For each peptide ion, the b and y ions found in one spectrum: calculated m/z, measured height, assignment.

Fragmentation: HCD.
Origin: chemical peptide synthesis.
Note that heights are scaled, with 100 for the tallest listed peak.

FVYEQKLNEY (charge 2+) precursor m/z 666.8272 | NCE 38
BEGIN PEAKS
182.081 = 46 [y1]
247.144 = 100 [b2]
311.124 = 2 [y2]
410.207 = 14 [b3]
425.167 = 8 [y3]
538.251 = 3 [y4]
539.250 = 9 [b4]
666.346 = 49 [y5]
794.404 = 14 [y6]
795.404 = 7 [b6]
908.488 = 6 [b7]
923.447 = 15 [y7]
1086.510 = 15 [y8]
END PEAKS

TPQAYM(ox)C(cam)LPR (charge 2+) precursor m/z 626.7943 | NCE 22
BEGIN PEAKS
175.119 = 3 [y1]
199.108 = 15 [b2]
272.172 = 34 [y2]
327.166 = 5 [b3]
346.665 = 1 [y5++]
385.256 = 4 [y3]
398.203 = 22 [b4]
428.196 = 4 [y6++]
527.744 = 45 [y8++]
545.286 = 11 [y4]
561.267 = 8 [b5]
576.270 = 100 [y9++]
692.322 = 16 [y5]
708.302 = 2 [b6]
855.385 = 28 [y6]
868.333 = 1 [b7]
926.422 = 45 [y7]
981.417 = 9 [b8]
1054.481 = 18 [y8]
END PEAKS

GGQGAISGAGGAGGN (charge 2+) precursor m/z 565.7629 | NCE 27
BEGIN PEAKS
115.050 = 4 [b2]
133.061 = 61 [y1]
190.082 = 25 [y2]
243.109 = 22 [b3]
247.104 = 32 [y3]
300.130 = 18 [b4]
318.141 = 15 [y4]
371.167 = 42 [b5]
375.162 = 15 [y5]
432.184 = 47 [y6]
484.251 = 27 [b6]
503.221 = 13 [y7]
560.242 = 38 [y8]
571.283 = 15 [b7]
628.305 = 6 [b8]
647.274 = 100 [y9]
699.342 = 13 [b9]
756.363 = 5 [b10]
760.358 = 31 [y10]
813.385 = 7 [b11]
831.396 = 5 [y11]
884.422 = 12 [b12]
888.417 = 7 [y12]
941.444 = 6 [b13]
998.465 = 11 [b14]
END PEAKS

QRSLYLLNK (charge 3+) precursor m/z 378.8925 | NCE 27
BEGIN PEAKS
147.113 = 18 [y1]
186.603 = 4 [b3++]
187.624 = 2 [y3++]
243.145 = 8 [b4++]
244.166 = 6 [y4++]
261.156 = 60 [y2]
285.167 = 5 [b2]
324.677 = 1 [b5++]
325.697 = 4 [y5++]
372.199 = 28 [b3]
374.240 = 73 [y3]
485.283 = 100 [b4]
487.324 = 66 [y4]
503.806 = 4 [y8++]
648.346 = 47 [b5]
650.387 = 16 [y5]
761.430 = 5 [b6]
END PEAKS

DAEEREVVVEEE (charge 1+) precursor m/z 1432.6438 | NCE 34
BEGIN PEAKS
187.071 = 4 [b2]
316.114 = 8 [b3]
445.157 = 8 [b4]
601.258 = 20 [b5]
730.300 = 16 [b6]
829.369 = 12 [b7]
928.437 = 14 [b8]
988.495 = 43 [y8]
1027.505 = 12 [b9]
1117.537 = 83 [y9]
1156.548 = 31 [b10]
1285.591 = 26 [b11]
1317.617 = 100 [y11]
END PEAKS

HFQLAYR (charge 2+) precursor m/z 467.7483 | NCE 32
BEGIN PEAKS
175.119 = 15 [y1]
285.135 = 37 [b2]
338.182 = 4 [y2]
409.219 = 9 [y3]
413.193 = 4 [b3]
522.303 = 20 [y4]
526.277 = 2 [b4]
597.314 = 4 [b5]
650.362 = 71 [y5]
797.430 = 100 [y6]
END PEAKS

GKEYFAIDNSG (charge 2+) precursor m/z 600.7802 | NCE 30
BEGIN PEAKS
163.071 = 89 [y2]
186.124 = 63 [b2]
277.114 = 30 [y3]
315.166 = 37 [b3]
392.141 = 37 [y4]
405.213 = 3 [b7++]
478.230 = 49 [b4]
505.225 = 14 [y5]
563.264 = 27 [b10++]
576.262 = 13 [y6]
625.298 = 59 [b5]
696.335 = 85 [b6]
723.331 = 8 [y7]
809.419 = 100 [b7]
924.446 = 54 [b8]
1038.489 = 35 [b9]
END PEAKS

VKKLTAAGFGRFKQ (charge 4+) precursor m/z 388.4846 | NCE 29
BEGIN PEAKS
147.076 = 90 [y1]
228.171 = 9 [b2]
275.171 = 8 [y2]
285.702 = 3 [b5++]
318.185 = 8 [y5++]
321.221 = 4 [b6++]
356.266 = 5 [b3]
377.233 = 12 [b11+++]
391.719 = 32 [y6++]
420.230 = 94 [y7++]
422.240 = 6 [y3]
441.923 = 11 [y12+++]
455.748 = 100 [y8++]
468.954 = 4 [b13+++]
469.350 = 7 [b4]
484.621 = 62 [y13+++]
491.267 = 53 [y9++]
541.791 = 31 [y10++]
570.397 = 3 [b5]
578.341 = 4 [y4]
598.333 = 35 [y11++]
635.362 = 61 [y5]
641.434 = 6 [b6]
662.380 = 39 [y12++]
782.431 = 25 [y6]
839.452 = 66 [y7]
910.489 = 27 [y8]
981.526 = 15 [y9]
1082.574 = 8 [y10]
END PEAKS

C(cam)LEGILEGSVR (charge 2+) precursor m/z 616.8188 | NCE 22
BEGIN PEAKS
175.119 = 6 [y1]
274.122 = 65 [b2]
274.187 = 4 [y2]
361.219 = 5 [y3]
403.165 = 46 [b3]
418.241 = 33 [y4]
460.186 = 18 [b4]
480.261 = 3 [y9++]
536.803 = 2 [y10++]
547.283 = 37 [y5]
573.270 = 35 [b5]
660.367 = 100 [y6]
686.354 = 13 [b6]
773.452 = 12 [y7]
815.397 = 13 [b7]
830.473 = 71 [y8]
872.418 = 3 [b8]
959.516 = 93 [y9]
1072.600 = 2 [y10]
END PEAKS